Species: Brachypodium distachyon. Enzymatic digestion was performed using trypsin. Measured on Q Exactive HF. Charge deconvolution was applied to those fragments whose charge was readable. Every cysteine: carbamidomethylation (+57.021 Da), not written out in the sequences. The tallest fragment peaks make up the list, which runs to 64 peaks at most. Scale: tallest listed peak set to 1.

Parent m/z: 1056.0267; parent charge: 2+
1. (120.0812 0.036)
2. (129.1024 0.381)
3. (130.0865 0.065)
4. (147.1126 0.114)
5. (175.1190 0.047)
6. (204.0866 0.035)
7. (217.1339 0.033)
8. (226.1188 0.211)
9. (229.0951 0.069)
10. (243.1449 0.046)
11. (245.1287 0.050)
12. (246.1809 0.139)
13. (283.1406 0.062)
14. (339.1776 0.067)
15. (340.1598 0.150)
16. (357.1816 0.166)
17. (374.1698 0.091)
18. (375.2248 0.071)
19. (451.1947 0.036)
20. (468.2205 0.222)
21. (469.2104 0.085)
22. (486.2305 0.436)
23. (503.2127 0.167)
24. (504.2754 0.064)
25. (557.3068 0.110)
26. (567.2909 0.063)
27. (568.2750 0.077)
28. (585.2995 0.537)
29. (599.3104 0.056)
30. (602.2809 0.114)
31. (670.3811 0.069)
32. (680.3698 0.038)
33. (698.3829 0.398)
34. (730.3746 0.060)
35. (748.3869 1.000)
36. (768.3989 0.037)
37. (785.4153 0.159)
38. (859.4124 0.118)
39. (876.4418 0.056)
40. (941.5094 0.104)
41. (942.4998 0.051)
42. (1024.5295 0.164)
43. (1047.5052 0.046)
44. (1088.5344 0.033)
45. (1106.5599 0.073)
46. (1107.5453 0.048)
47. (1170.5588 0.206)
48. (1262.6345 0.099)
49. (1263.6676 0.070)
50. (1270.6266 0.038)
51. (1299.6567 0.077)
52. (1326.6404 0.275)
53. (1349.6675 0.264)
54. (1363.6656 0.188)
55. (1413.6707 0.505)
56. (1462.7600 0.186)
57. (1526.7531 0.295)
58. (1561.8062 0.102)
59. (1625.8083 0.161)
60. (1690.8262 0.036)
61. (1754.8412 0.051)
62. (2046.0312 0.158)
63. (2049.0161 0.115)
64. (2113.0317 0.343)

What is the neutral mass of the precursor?
Subtract 1.00728 from the m/z and multiply the result by 2: 2110.039 Da.

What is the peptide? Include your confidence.
GGNKEVLSGVM[Oxidation]FQPFEEVK, 0.99

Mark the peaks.
m/z 120.08: Imm-F
m/z 129.10: y1-H2O
m/z 130.09: y1-NH3
m/z 147.11: y1
m/z 217.13: int. PF-CO
m/z 226.12: int. QP
m/z 229.10: b3
m/z 243.14: int. NK
m/z 245.13: int. PF
m/z 246.18: y2
m/z 339.18: b4-H2O
m/z 340.16: b4-NH3
m/z 374.17: int. PFE
m/z 375.22: y3
m/z 468.22: b5-H2O
m/z 486.23: b5
m/z 503.21: int. PFEE
m/z 557.31: a6
m/z 567.29: b6-H2O
m/z 568.28: b6-NH3
m/z 585.30: b6
m/z 602.28: int. PFEEV
m/z 680.37: b7-H2O
m/z 698.38: b7
m/z 730.37: y6-H2O
m/z 748.39: y6
m/z 785.42: b8
m/z 859.41: y7-NH3
m/z 876.44: y7
m/z 941.51: b10
m/z 1047.51: prec-NH3++
m/z 1088.53: b11
m/z 1170.56: y9
m/z 1262.63: y11-CH4SO
m/z 1326.64: y11
m/z 1349.67: y12-CH4SO
m/z 1363.67: b13
m/z 1413.67: y12
m/z 1462.76: y13-CH4SO
m/z 1526.75: y13
m/z 1625.81: y14

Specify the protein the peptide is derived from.
Ferritin (LOC100837024, I1IV67), residues 43 to 61.

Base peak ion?
The ion at m/z 748.3869 is y6, corresponding to the last 6 residues (PFEEVK), charge 1+.

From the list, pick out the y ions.
y1, y2, y3, y6, y7, y9, y11, y12, y13 and y14.